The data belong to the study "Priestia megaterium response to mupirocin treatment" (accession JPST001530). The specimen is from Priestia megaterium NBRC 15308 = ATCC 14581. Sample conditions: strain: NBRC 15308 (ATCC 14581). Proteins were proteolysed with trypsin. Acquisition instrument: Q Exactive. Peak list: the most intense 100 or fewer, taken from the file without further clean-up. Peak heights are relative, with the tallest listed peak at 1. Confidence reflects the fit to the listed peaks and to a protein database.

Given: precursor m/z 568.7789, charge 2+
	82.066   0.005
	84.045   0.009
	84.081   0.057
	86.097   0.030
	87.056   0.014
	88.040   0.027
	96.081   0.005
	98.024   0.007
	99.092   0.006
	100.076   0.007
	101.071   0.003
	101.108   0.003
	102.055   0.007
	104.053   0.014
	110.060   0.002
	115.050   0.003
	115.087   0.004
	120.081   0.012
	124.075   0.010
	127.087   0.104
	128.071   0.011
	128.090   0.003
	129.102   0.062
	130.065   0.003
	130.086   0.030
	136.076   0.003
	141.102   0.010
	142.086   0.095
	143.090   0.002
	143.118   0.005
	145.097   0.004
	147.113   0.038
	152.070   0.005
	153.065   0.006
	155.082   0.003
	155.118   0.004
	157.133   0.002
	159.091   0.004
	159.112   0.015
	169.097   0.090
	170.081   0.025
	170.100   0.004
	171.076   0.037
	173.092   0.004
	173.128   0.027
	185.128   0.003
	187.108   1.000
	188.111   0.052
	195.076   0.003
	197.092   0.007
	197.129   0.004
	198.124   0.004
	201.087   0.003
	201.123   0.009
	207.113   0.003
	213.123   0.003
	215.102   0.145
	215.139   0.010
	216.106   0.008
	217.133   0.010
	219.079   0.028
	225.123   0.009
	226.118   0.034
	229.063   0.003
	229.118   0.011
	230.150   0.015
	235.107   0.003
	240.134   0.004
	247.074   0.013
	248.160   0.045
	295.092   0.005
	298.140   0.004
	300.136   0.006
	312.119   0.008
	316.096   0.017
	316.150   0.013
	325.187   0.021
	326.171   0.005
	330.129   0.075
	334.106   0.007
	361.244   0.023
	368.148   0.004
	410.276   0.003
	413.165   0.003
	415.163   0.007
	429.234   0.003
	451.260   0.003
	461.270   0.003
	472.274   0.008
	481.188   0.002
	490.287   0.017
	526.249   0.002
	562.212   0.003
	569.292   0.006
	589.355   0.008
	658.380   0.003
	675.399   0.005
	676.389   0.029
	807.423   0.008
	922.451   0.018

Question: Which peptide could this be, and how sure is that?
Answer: {"DVDMSVELTK": 0.99}

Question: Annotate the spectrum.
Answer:
ion	m/z
immonium E-H2O	84.05
immonium K-NH3	84.08
immonium L/I	86.10
a1+	88.04
immonium K	101.11
immonium E	102.06
immonium M	104.05
y1-H2O+	129.10
y1-NH3+	130.09
y1+	147.11
a2+	187.11
a2+ iso1	188.11
b2-H2O+	197.09
int(LT-H2O)	197.13
int(VE-CO)	201.12
b2+	215.10
int(LT)	215.14
b2+ iso1	216.11
int(MS)	219.08
int(VE)	229.12
y2-H2O+	230.15
int(DM)	247.07
y2+	248.16
int(SVE-H2O)	298.14
b3-H2O+	312.12
int(DMS-H2O)	316.10
int(SVE)	316.15
b3+	330.13
int(DMS)	334.11
y3+	361.24
int(SVEL)	429.23
y4-H2O+	472.27
y4+	490.29
y5+	589.36
y6-H2O+	658.38
y6+	676.39
y7+	807.42
y8+	922.45

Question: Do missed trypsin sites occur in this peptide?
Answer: Count: 0.

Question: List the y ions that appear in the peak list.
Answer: y1, y2, y3, y4, y5, y6, y7 and y8.

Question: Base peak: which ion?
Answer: The peak at m/z 187.108 belongs to a2+, i.e. the first 2 residues (DV), charge 1+, minus CO.

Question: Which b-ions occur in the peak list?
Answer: b2 and b3.